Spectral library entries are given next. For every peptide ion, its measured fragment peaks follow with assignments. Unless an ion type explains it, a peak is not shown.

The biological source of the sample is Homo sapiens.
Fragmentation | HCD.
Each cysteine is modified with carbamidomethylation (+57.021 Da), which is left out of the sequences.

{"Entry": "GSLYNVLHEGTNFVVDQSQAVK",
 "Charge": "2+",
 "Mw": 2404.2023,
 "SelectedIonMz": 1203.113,
 "moz": [240.134, 246.180, 317.218, 532.309, 617.295, 634.319, 643.345, 660.369, 747.398, 775.394, 829.912, 856.469, 874.460, 884.461, 886.454, 973.532, 993.001, 1013.508, 1171.566, 1194.109, 1234.634, 1285.626, 1392.714, 1432.670, 1514.726, 1521.752, 1531.757, 1630.814, 1658.814, 1745.861, 1771.886],
 "rel": [210, 169, 235, 334, 346, 281, 207, 754, 168, 620, 269, 212, 456, 648, 221, 275, 210, 578, 168, 374, 222, 208, 764, 319, 174, 674, 398, 387, 1000, 352, 503],
 "assignment": ["b3-H2O", "y2", "y3", "y5", "b6-NH3", "b6", "y6-NH3", "y6", "b7", "y7", "y15^2+", "a8", "y8", "b8", "y16^2+", "y9", "y18^2+", "b9", "b11", "precursor-H2O^2+", "y11", "b12", "y13", "b13", "b14-NH3", "y14", "b14", "b15", "y15", "b16", "y16"]}
How sure: confident

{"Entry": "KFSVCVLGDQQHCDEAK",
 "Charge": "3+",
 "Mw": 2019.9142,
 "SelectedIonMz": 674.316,
 "moz": [101.071, 110.072, 120.081, 129.102, 130.087, 133.043, 147.113, 200.139, 201.123, 218.150, 276.169, 347.138, 622.238, 721.374, 759.306, 780.336, 1006.511, 1187.476, 1300.562],
 "rel": [77, 188, 182, 1000, 141, 96, 215, 206, 80, 140, 51, 72, 75, 73, 109, 65, 52, 164, 116],
 "assignment": ["imm. Q", "imm. H", "imm. F", "y1-H2O", "y1-NH3", "imm. C(cam)", "y1", "y2-H2O", "y2-NH3", "y2", "b2", "internal-SVC", "y5", "b6", "y6", "y13^2+", "b9", "y10", "y11"]}
How sure: confident

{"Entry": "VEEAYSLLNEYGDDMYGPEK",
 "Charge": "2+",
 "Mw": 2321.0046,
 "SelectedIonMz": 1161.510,
 "moz": [136.075, 201.086, 201.123, 229.118, 259.091, 284.123, 330.129, 358.160, 373.207, 429.197, 430.230, 493.193, 564.265, 592.260, 593.290, 661.285, 724.327, 774.371, 792.378, 839.355, 954.385, 1011.406, 1174.468, 1285.495, 1303.516, 1400.530, 1417.556, 1530.639, 1643.734, 1730.754],
 "rel": [303, 103, 291, 565, 191, 113, 487, 363, 377, 386, 1000, 112, 107, 121, 466, 131, 310, 173, 148, 303, 148, 835, 830, 108, 375, 124, 945, 668, 221, 397],
 "assignment": ["imm. Y", "internal-EA", "a2", "b2", "internal-EE", "internal-GPE", "internal-EEA", "b3", "y3", "b4", "y4", "internal-EEAY", "a5", "b5", "y5", "b6-H2O", "y6", "b7-H2O", "b7", "y7", "y8", "y9", "y10", "y11-H2O", "y11", "y12-NH3", "y12", "y13", "y14", "y15"]}
How sure: confident

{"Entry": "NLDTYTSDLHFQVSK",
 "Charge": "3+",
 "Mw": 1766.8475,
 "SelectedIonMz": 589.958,
 "moz": [129.102, 130.087, 136.076, 147.112, 200.139, 228.134, 234.145, 581.298, 608.341, 662.831, 713.360, 745.398, 858.479, 1060.554, 1161.592],
 "rel": [509, 192, 587, 239, 1000, 278, 259, 280, 199, 147, 168, 225, 154, 200, 220],
 "assignment": ["y1-H2O", "y1-NH3", "imm. Y", "y1", "a2", "b2", "y2", "y10^2+", "y5", "y11^2+", "y12^2+", "y6", "y7", "y9", "y10"]}
How sure: confident

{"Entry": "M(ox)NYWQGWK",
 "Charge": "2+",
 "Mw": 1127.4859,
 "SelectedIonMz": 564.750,
 "moz": [129.103, 130.087, 136.076, 147.113, 159.092, 198.087, 245.059, 262.086, 333.193, 372.167, 390.215, 425.149, 500.263, 501.248, 518.272, 704.352, 867.420],
 "rel": [892, 812, 567, 1000, 667, 350, 287, 570, 306, 324, 978, 371, 220, 569, 337, 872, 396],
 "assignment": ["y1-H2O", "y1-NH3", "imm. Y", "y1", "imm. W", "b2-CH4SO", "b2-NH3", "b2", "y2", "internal-WQG", "y3", "b3", "y4-H2O", "y4-NH3", "y4", "y5", "y6"]}
How sure: confident

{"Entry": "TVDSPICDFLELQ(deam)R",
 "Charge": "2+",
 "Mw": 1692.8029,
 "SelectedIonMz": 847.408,
 "moz": [173.128, 175.119, 201.124, 304.162, 316.150, 403.182, 417.246, 546.289, 646.321, 659.374, 689.837, 806.442, 921.469, 1081.498, 1194.579, 1291.636, 1378.671, 1493.692],
 "rel": [936, 318, 407, 104, 293, 137, 165, 179, 680, 121, 161, 272, 268, 780, 239, 1000, 301, 610],
 "assignment": ["a2", "y1", "b2", "y2", "b3", "b4", "y3", "y4", "y10^2+", "y5", "y11^2+", "y6", "y7", "y8", "y9", "y10", "y11", "y12"]}
How sure: confident